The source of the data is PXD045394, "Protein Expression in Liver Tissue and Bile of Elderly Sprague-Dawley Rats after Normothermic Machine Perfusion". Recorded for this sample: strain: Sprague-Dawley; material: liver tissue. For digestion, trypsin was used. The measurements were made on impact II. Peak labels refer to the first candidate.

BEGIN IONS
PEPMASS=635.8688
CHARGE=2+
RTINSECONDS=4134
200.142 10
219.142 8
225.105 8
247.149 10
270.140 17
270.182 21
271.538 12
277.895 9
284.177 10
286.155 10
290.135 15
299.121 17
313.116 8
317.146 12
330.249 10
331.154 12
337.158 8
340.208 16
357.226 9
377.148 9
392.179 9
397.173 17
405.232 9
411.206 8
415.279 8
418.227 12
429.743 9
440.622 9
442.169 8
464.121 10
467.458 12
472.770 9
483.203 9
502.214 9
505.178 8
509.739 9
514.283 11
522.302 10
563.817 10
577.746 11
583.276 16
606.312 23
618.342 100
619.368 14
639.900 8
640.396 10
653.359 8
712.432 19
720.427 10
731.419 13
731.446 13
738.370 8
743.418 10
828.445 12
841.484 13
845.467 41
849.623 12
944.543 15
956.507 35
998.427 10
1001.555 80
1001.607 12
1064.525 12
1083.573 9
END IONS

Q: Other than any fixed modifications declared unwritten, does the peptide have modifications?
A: The answer is no.

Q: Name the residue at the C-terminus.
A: K, that is, lysine.

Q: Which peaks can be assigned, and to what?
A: 418.23 -> y4, 618.34 -> y6 +SL, 731.42 -> y7 +L, 845.47 -> y8 +N, 944.54 -> y9 +V, 472.77 -> y9²⁺, 1001.56 -> y10 +G, 270.18 -> b3 +GLV, 514.28 -> y5-NH3, 828.45 -> y8-NH3, 522.30 -> b6-H2O

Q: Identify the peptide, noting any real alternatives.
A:
#1 GLVGVNLSLDGVK | high

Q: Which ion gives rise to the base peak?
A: The ion observed at m/z 618.342 is y6. It represents the last 6 residues (SLDGVK), charge 1+.